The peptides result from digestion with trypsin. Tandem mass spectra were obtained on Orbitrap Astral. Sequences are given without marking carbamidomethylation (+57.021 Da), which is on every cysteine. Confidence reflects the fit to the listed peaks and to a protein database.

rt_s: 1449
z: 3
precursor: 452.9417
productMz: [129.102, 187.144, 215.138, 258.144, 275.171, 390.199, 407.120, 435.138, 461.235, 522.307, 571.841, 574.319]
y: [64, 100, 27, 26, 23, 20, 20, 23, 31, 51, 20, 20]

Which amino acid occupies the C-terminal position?
K = lysine.

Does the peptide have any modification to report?
No.

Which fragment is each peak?
129.102 is y1-H2O, 187.144 is a2, 215.138 is b2, 258.144 is y2-NH3, 275.171 is y2, 390.199 is y3, 461.235 is y4, 522.307 is y9++, 571.841 is y10++, 574.319 is y5

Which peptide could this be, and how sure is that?
TLVKLEVLADQK
Certainty: very strong, 99%

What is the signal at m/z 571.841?
For m/z 571.841, the assignment is y10++: the last 10 residues (VKLEVLADQK), charge 2+.

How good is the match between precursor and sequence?
By calculation the m/z is 452.9414, which means an error of +0.6 ppm.

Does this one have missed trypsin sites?
Yes: after K4 (1 in all).